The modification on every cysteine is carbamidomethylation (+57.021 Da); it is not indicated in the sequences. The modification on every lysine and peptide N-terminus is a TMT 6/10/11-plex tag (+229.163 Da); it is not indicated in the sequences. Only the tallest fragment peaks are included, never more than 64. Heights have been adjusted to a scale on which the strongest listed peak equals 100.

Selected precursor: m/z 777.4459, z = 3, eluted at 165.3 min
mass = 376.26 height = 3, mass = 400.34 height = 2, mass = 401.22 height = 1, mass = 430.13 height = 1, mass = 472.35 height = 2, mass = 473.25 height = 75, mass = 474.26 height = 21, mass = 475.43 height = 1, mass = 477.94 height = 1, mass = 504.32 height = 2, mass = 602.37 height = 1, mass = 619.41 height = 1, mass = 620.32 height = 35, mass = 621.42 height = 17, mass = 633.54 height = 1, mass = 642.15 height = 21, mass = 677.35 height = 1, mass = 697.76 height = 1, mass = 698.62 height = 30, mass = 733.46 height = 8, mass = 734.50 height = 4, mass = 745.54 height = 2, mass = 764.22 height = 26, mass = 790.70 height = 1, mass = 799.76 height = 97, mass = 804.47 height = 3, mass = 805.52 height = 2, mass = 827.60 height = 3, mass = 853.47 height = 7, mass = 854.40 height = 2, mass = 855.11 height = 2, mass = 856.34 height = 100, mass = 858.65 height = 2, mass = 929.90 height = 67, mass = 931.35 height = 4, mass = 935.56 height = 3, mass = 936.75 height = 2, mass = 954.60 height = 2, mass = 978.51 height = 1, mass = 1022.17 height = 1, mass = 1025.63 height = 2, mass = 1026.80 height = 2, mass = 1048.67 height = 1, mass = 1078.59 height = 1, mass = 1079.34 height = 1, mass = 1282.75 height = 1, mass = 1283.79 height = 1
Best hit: GLPQDITAQEIMALFPK
Assignment confidence: 0.99
Modified residues: only the fixed ones
Elemental formula: C101[13C]8H178N22[15N]2O29S
Precursor mass error: +1.6 ppm
Intensity explained: 91%
Backbone bonds with an ion: 8 of 16
Protein: Ribosome production factor 1 (PAPYR_6219, A0ABQ8UI52)
Protein positions: 1016-1032
Taxon: Paratrimastix pyriformis
Measured neutral mass: 2329.316 Da
Residues the ladder does not order: G1-A8, Q9-E10
Annotated peaks: 856.34 b14(2+) | 799.76 b13(2+) | 473.25 y2 | 929.90 b15(2+) | 620.32 y3 | 698.62 b11(2+) | 764.22 b12(2+) | 642.15 b10(2+) | 474.26 y2 M+1 | 621.42 y3 M+1 | 733.46 y4 | 734.50 y4 M+1 | 935.56 y6 | 804.47 y5 | 376.26 y1 | 504.32 b8-H2O(2+) | 1025.63 b8 | 1026.80 b8 M+1 | 936.75 y6 M+1 | 805.52 y5 M+1

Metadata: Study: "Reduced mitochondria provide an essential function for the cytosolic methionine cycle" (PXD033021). organism=Paratrimastix pyriformis. Digestion of the proteins employed trypsin. These are CID spectra acquired on Orbitrap Fusion. Fragment m/z values are accurate only to about 0.5.